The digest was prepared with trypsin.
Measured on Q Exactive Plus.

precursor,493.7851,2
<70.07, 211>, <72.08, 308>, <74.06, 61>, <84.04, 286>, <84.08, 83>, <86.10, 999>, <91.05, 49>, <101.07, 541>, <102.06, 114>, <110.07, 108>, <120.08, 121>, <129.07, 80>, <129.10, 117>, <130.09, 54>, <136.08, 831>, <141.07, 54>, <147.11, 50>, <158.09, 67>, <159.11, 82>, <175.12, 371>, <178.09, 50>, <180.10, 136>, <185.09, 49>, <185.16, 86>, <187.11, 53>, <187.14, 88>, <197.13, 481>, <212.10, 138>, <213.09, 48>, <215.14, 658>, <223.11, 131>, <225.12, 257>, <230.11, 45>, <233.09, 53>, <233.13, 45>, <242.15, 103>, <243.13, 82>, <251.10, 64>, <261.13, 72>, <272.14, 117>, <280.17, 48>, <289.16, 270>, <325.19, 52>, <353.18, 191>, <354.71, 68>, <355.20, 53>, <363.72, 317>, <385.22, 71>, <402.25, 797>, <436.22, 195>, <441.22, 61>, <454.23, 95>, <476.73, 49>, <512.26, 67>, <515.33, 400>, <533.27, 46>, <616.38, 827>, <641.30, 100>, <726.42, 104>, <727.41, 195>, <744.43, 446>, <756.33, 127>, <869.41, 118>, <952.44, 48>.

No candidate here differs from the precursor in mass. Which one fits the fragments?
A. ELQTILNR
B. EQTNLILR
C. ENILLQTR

A, peptide ELQTILNR. Matches (b and y ions) = 7 for A, 1 for B and 1 for C.

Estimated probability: 99%
Explained peaks:
Imm-T: 74.06
Imm-E-H2O: 84.04
Imm-L/I: 86.10
Imm-Q: 101.07
a1: 102.06
y1-NH3: 158.09
y1: 175.12
internal QT-H2O: 212.10
a2: 215.14
b2-H2O: 225.12
internal QT: 230.11
internal LQ: 242.15
b2: 243.13
y2-NH3: 272.14
y2: 289.16
b3-H2O: 353.18
y6-H2O++: 363.72
y3-NH3: 385.22
y3: 402.25
b4-H2O: 454.23
y4: 515.33
y5: 616.38
y6-H2O: 726.42
y6-NH3: 727.41
y6: 744.43
Probably co-isolated: YSVIM(+15.99)LDEAHER, 3+, precursor 493.57. Ions: b2 251.10, y3 441.22, y4 512.26, y5 641.30, y6 756.33, y7 869.41